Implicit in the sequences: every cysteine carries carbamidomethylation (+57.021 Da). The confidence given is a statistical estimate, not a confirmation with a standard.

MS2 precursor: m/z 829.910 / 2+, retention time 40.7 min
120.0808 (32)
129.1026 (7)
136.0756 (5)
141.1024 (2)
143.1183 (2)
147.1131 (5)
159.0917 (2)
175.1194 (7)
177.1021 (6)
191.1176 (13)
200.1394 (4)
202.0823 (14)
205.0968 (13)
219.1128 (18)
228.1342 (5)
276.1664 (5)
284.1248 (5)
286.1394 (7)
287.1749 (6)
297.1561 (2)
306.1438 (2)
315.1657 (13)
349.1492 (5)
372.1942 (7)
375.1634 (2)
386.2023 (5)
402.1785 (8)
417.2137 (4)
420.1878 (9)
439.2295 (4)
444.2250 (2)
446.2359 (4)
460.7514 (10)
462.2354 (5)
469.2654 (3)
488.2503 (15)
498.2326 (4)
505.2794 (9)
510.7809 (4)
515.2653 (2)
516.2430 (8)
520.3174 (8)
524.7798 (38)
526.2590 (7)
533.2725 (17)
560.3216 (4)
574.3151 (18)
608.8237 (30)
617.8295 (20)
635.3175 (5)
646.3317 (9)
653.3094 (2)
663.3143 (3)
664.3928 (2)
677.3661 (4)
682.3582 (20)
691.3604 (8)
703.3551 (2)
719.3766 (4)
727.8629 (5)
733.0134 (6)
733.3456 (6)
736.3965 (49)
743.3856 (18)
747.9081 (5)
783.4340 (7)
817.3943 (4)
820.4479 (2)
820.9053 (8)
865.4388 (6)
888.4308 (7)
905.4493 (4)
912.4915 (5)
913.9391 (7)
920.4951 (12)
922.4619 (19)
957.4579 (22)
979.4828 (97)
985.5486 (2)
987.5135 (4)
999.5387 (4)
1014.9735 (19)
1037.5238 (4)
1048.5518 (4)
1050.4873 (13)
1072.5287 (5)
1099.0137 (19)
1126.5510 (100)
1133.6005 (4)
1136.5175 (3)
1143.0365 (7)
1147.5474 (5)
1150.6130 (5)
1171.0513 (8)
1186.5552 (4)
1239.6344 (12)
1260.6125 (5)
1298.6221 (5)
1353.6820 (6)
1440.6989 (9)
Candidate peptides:
  AFSNLFGGEPLSYTR - 0.99
Elemental formula: C76H111N19O23
Measured neutral mass: 1657.805 Da
Order taken from the database: A1-F2, P10-L11
Explained peaks: y1+ = 175.1194, y2+ = 276.1664, y3+ = 439.2295, y4+ = 526.2590, y6+ = 736.3965, y7+ = 865.4388, y8+ = 922.4619, y9+ = 979.4828, y10+ = 1126.5510, y11+ = 1239.6344, y12+ = 1353.6820, y13+ = 1440.6989, b2+ = 219.1128, b3+ = 306.1438, b4+ = 420.1878, b5+ = 533.2725, y6-NH3+ = 719.3766, b4-H2O+ = 402.1785, b5-H2O+ = 515.2653, b5-NH3+ = 516.2430, b6-NH3+ = 663.3143, a2+ = 191.1176, a5+ = 505.2794, prec-H2O++ = 820.9053, int FG-CO = 177.1021, int NL-CO = 200.1394, int SN = 202.0823, int FG = 205.0968, int NL = 228.1342, int GEP = 284.1248, int SNL-H2O = 297.1561, int SNL = 315.1657, int FSN = 349.1492, int FSNL = 462.2354, immonium F = 120.0808, immonium Y = 136.0756

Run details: Species of origin: Homo sapiens. Fragmented by HCD.